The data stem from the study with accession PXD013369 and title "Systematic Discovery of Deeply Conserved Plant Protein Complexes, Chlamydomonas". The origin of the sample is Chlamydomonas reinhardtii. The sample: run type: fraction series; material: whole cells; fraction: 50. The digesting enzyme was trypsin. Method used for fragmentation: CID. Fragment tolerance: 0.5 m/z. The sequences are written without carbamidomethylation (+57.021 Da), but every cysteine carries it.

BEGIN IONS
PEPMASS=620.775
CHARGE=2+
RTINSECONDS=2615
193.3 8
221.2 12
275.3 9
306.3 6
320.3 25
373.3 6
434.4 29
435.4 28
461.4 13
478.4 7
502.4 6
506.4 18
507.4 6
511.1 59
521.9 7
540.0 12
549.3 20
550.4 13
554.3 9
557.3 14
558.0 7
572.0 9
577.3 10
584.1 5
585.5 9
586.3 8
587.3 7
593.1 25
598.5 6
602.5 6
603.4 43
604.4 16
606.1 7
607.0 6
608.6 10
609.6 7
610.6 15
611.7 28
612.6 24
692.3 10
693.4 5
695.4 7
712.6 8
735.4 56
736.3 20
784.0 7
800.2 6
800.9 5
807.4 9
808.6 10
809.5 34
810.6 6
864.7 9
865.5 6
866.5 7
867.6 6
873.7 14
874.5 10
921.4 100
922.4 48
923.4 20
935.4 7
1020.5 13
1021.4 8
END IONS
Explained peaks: 306.3 is y2 | 434.4 is y4 | 549.3 is y5 | 275.3 is y5^2+ | 735.4 is y7 | 921.4 is y8 | 461.4 is y8^2+ | 1020.5 is y9 | 511.1 is y9^2+ | 221.2 is b2 | 320.3 is b3 | 506.4 is b4 | 692.3 is b6 | 807.4 is b7 | 935.4 is b9 | 602.5 is y6-H2O | 193.3 is a2 | 478.4 is a4 | 603.4 is b5-H2O or y6-NH3 | 611.7 is prec-H2O^2+ | 507.4 is b4 isotope | 693.4 is b6 isotope | 736.3 is y7 isotope | 922.4 is y8 isotope | 1021.4 is y9 isotope
Top candidate: GYVWDADGAMR [0.99]
PTMs: none; Elemental formula: C54H77N15O17S; Calculated monoisotopic mass: 1239.5343 Da; Matched intensity: 57%; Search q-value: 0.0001; Source protein: tRNA-intron lyase (CHLRE_14g630500v5, A0A2K3CYL8); Location: 16-26; Observed mass: 1239.535 Da